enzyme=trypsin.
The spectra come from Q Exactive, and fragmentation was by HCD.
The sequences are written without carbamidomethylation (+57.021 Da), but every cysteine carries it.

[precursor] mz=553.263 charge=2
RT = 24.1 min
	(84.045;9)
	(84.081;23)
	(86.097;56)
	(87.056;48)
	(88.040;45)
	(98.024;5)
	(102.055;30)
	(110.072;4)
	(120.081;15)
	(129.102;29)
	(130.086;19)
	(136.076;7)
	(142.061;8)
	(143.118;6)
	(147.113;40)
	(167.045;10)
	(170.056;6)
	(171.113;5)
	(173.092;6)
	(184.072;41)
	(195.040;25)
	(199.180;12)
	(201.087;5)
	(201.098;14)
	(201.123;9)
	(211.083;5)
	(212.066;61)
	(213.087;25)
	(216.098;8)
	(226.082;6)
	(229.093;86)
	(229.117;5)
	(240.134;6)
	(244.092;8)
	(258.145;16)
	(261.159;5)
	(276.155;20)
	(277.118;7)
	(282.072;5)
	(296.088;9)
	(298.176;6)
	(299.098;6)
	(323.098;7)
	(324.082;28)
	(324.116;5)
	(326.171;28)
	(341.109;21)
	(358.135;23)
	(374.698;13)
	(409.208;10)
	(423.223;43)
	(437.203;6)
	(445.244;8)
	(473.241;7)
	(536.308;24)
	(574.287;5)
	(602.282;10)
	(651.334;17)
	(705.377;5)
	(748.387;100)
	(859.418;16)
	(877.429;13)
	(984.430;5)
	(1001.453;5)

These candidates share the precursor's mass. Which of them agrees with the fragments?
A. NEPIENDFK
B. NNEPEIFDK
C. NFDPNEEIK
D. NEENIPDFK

Best fit: B

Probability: 95%
Annotation:
- imm(E-H2O), 84.05
- imm(K-NH3), 84.08
- imm(L/I), 86.10
- a1, 87.06
- imm(D), 88.04
- imm(E), 102.06
- imm(F), 120.08
- y1-H2O, 129.10
- y1-NH3, 130.09
- y1, 147.11
- a2, 201.10
- b2-H2O, 211.08
- b2-NH3, 212.07
- NE-CO internal, 216.10
- NE-H2O internal, 226.08
- b2, 229.09
- NE internal, 244.09
- IF internal, 261.16
- y5++, 326.17
- b3-NH3, 341.11
- b3, 358.14
- y6++, 374.70
- y3, 409.21
- PEIFD internal, 602.28
- y5, 651.33
- y6, 748.39
- y7-H2O, 859.42
- y7, 877.43